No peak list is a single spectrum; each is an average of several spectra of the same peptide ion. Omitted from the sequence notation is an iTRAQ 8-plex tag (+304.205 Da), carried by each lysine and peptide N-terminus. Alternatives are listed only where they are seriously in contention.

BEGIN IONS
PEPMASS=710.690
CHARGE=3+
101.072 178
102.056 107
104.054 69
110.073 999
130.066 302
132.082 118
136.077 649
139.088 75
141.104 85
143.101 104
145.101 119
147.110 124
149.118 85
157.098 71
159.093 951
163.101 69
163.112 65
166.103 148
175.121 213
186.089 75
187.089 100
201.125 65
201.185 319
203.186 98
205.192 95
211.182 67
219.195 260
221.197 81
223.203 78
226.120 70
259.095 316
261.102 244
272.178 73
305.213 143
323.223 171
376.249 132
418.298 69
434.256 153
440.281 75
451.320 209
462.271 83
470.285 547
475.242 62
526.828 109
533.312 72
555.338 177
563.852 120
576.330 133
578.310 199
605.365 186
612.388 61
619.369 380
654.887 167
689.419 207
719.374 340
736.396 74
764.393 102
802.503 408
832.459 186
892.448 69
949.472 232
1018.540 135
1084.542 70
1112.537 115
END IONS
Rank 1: ESGWQGYWIDAASSLR (99%)
Theoretical neutral mass: 2129.0485 Da
Protein match: Aspartate-semialdehyde dehydrogenase (asd, P0A9Q9)
Location: 87-102
Organism: Escherichia coli
Order not shown by the fragments: S2-G3, D10-A11, S13-L15
Identified fragments: {"101.072": "Q immonium", "102.056": "E immonium", "136.077": "Y immonium", "159.093": "W immonium", "175.121": "y1", "305.213": "tag ion", "434.256": "b1", "462.271": "y4", "533.312": "y5", "578.310": "b3", "719.374": "y7", "736.396": "a4", "764.393": "b4", "832.459": "y8", "892.448": "b5", "949.472": "b6", "1018.540": "y9", "1084.542": "a7", "1112.537": "b7"}

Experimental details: Sample origin: Escherichia coli. Fragmentation type: HCD.